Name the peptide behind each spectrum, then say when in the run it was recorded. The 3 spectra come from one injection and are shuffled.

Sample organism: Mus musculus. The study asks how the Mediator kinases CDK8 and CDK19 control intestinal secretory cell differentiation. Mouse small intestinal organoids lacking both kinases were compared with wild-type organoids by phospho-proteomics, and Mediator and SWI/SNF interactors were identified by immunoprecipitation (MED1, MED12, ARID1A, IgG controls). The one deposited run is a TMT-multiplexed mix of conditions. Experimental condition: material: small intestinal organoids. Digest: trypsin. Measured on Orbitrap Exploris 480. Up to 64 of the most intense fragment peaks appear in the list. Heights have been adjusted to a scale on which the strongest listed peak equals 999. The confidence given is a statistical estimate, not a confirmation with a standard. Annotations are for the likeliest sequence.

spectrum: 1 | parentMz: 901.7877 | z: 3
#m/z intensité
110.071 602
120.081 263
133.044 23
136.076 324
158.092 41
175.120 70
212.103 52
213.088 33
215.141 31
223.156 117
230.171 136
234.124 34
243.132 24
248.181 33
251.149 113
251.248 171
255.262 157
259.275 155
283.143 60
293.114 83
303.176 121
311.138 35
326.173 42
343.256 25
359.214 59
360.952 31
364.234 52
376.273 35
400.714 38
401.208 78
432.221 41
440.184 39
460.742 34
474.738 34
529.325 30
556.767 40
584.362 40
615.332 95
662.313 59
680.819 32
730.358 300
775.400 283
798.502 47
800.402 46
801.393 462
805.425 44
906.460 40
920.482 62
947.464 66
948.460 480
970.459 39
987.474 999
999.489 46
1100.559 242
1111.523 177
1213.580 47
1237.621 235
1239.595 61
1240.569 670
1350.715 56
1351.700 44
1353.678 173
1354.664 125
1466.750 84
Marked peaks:
y1	175.120
y2	303.176
y3	432.221
y5	662.313
y6	775.400
y8	987.474
y9	1100.559
y10	1237.621
y11	1350.715
b1	359.214
b3	615.332
b4	730.358
b5	801.393
b6	948.460
b7	1111.523
b8	1240.569
b9	1353.678
b10	1466.750
y1-NH3	158.092
y8-NH3	970.459
internal-PN(+0.98)	213.088
internal-LT	215.141
internal-LH-CO	223.156
internal-EI	243.132
internal-LH	251.149
internal-FY-CO	283.143
internal-YE	293.114
internal-FY	311.138
internal-LPN(+0.98)	326.173
internal-ILH	364.234
internal-FYE	440.184
immonium H	110.071
immonium F	120.081
immonium Y	136.076
tag ion	230.171
Leading candidate: (+229.16)-EQQN(+0.98)AFYEILHLPN(+0.98)LTEEQR
Estimated probability: 95%
Recorded at 131.5 min

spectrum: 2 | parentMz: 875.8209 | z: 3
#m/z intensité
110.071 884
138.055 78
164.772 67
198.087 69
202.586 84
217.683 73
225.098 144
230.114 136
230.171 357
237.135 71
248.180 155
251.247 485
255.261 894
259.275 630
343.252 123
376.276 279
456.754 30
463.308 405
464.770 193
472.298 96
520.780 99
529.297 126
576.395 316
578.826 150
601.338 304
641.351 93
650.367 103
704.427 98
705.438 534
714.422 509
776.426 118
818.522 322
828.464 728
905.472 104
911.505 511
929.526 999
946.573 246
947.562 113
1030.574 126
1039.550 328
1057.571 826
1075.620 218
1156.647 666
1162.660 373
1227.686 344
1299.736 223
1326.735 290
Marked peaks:
y1	376.276
y2	463.308
y3	576.395
y4	705.438
y5	818.522
y6	946.573
y7	1075.620
y8	1162.660
y9	1299.736
y9²⁺	650.367
b1	343.252
b2	472.298
b3	601.338
b4	714.422
b5	828.464
b6	929.526
b7	1057.571
b8	1156.647
b9	1227.686
b10	1326.735
y9-H2O²⁺	641.351
y12-NH3²⁺	776.426
b6-H2O	911.505
b7-H2O	1039.550
internal-HS	225.098
internal-TQ	230.114
internal-VH	237.135
immonium H	110.071
tag ion	230.171
Leading candidate: (+229.16)-IEELNTQVAVHSEQIQ(+0.98)ISK(+229.16)
Estimated probability: 99%
Recorded at 90.7 min

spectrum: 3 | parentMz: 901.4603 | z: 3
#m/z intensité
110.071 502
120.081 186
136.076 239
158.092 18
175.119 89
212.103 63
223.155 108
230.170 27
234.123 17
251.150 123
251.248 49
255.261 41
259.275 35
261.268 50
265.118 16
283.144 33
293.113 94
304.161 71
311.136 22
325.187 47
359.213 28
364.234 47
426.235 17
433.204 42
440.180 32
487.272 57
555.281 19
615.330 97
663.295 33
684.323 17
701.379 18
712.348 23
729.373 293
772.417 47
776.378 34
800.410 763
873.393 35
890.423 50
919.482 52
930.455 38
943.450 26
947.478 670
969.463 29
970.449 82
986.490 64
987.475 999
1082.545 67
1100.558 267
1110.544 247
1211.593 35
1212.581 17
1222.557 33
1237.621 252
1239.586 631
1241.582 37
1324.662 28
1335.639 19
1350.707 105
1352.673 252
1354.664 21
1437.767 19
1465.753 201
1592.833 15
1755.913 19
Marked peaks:
y1	175.119
y2	304.161
y3	433.204
y5	663.295
y6	776.378
y7	890.423
y8	987.475
y9	1100.558
y10	1237.621
y11	1350.707
y13	1592.833
b1	359.213
b2	487.272
b3	615.330
b4	729.373
b5	800.410
b6	947.478
b7	1110.544
b8	1239.586
b9	1352.673
b10	1465.753
y1-NH3	158.092
y7-NH3	873.393
y8-H2O	969.463
y8-NH3	970.449
y9-H2O	1082.545
b4-NH3	712.348
b6-NH3	930.455
b8-NH3	1222.557
b9-NH3	1335.639
a4	701.379
a5	772.417
a6	919.482
a8	1211.593
a10	1437.767
internal-PN	212.103
internal-LH-CO	223.155
internal-LH	251.150
internal-YE-CO	265.118
internal-YE	293.113
internal-LPN	325.187
internal-ILH	364.234
internal-PNLT	426.235
internal-FYE	440.180
internal-PNLTE	555.281
internal-PNLTEE	684.323
immonium H	110.071
immonium F	120.081
immonium Y	136.076
tag ion	230.170
Leading candidate: (+229.16)-EQQNAFYEILHLPNLTEEQ(+0.98)R
Estimated probability: 99%
Recorded at 119.7 min